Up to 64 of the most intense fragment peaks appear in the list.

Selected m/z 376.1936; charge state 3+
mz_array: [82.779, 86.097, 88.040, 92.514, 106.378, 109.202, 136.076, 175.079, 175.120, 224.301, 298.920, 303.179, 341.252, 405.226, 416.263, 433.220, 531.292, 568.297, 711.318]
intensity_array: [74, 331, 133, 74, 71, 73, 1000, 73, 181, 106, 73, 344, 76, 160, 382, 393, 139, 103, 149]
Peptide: RFEYDIQR
Estimated probability: 0.99
Modified residues: none
Molecular formula: C50H75N15O15
Calculated mass: 1125.5567 Da
Bond coverage: 5 of 7
Protein match: ubiquitinyl hydrolase 1 (SMACR_02643, A0A8S9A397)
Protein positions: 424-431
Protein's organism: Sordaria macrospora
Neutral mass: 1125.559 Da
Residues the ladder does not order: R1-E3
Fragment ions: 86.10 imm(L/I); 88.04 imm(D); 136.08 imm(Y); 175.12 y(1); 303.18 y(2); 405.23 a(3); 416.26 y(3); 433.22 b(3); 531.29 y(4); 711.32 b(5)

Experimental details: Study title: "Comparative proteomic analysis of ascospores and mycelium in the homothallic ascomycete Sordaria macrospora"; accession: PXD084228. The analysed material came from Sordaria macrospora. The sample: genotype: wild type; medium: SWG medium. Protein digestion was performed with trypsin. Instrument: Q Exactive HF, HCD.